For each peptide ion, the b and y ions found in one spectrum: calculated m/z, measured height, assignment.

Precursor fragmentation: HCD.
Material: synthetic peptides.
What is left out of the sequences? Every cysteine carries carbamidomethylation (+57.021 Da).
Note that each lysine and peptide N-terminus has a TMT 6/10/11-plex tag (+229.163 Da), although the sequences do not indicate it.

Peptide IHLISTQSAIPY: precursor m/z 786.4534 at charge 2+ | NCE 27
279.13   100 (y2); 1293.77   69 (b10); 590.85   46 (b9++); 555.33   32 (b8++); 1180.69   27 (b9)
511.81   24 (b7++); 647.39   19 (b10++); 706.48   16 (b4); 593.40   8 (b3); 793.51   5 (b5)
1022.62   5 (b7); 392.22   4 (y3); 695.92   4 (b11++); 894.56   4 (b6); 1109.65   4 (b8)
480.31   3 (b2)

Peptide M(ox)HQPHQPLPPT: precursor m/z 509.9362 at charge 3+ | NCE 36
502.75   100 (b6++); 314.17   53 (y3); 217.12   36 (y2); 607.82   32 (b8++); 438.72   24 (b5++)
551.28   14 (b7++); 642.32   14 (b3); 321.67   6 (b3++); 514.26   5 (b2); 876.43   5 (b5)
370.19   1 (b4++); 377.21   1 (b1); 1004.49   1 (b6)

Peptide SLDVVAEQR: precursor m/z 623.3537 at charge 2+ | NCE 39
303.18   100 (y2); 545.31   69 (b3); 175.12   60 (y1); 644.38   40 (b4); 317.20   28 (b1)
701.39   28 (y6); 743.45   26 (b5); 814.49   15 (b6); 943.53   10 (b7); 430.29   9 (b2)
503.26   6 (y4); 602.33   6 (y5); 816.42   6 (y7); 929.51   5 (y8); 432.22   3 (y3)

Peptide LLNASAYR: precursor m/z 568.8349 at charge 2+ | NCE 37
175.12   100 (y1); 343.25   65 (b1); 794.42   65 (y7); 799.49   63 (b6); 728.45   60 (b5)
570.38   42 (b3); 641.42   38 (b4); 456.34   31 (b2); 681.33   29 (y6); 567.29   13 (y5)
496.25   11 (y4); 338.18   9 (y2); 409.22   6 (y3)

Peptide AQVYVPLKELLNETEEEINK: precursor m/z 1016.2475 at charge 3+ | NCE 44
429.27   100 (b2); 691.40   93 (b4); 528.33   81 (b3); 301.21   57 (b1); 790.47   49 (b5)
376.28   31 (y1); 490.32   29 (y2); 743.96   17 (b9++); 603.40   15 (y3); 679.43   10 (b8++)
732.45   9 (y4); 800.50   8 (b10++); 861.49   8 (y5); 1091.58   8 (y7); 990.53   5 (y6)
1334.66   5 (y9); 302.21   4 (y3++); 1000.60   4 (b7); 1447.75   3 (y10); 857.04   2 (b11++)
887.52   2 (b6); 914.06   2 (b12++); 978.58   2 (b13++); 1129.14   2 (y15++); 1158.15   1 (b16++)
1560.83   1 (y11)

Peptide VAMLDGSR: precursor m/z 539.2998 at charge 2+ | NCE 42
319.17   100 (y3); 175.12   32 (y1); 400.28   26 (b2); 531.32   24 (b3); 329.24   22 (b1)
759.43   13 (b5); 749.36   8 (y7); 644.40   5 (b4); 434.20   3 (y4); 816.45   3 (b6)
262.15   2 (y2); 547.28   2 (y5); 678.32   2 (y6)

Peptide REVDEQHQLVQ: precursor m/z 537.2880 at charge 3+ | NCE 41
493.76   100 (b6++); 562.29   91 (b7++); 986.51   78 (b6); 365.21   43 (b4++); 626.32   39 (b8++)
147.08   37 (y1); 429.73   35 (b5++); 729.41   33 (b4); 858.45   33 (b5); 246.14   10 (y2)
1123.57   10 (b7)

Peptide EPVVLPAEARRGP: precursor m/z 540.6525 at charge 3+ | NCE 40
555.33   100 (b3); 654.40   74 (b4); 359.21   72 (b1); 278.67   47 (y5++); 556.33   47 (y5)
631.37   43 (y12++); 427.24   25 (y8++); 456.27   24 (b2); 853.46   24 (y8); 767.49   15 (b5)
329.19   10 (y3); 483.78   7 (y9++); 533.31   7 (y10++); 582.85   6 (y11++); 756.41   6 (y7)
173.09   5 (y2); 966.55   4 (y9); 116.07   3 (y1); 378.71   3 (y7++); 685.37   3 (y6)
1065.62   3 (y10); 485.29   2 (y4); 243.15   1 (y4++); 343.19   1 (y6++)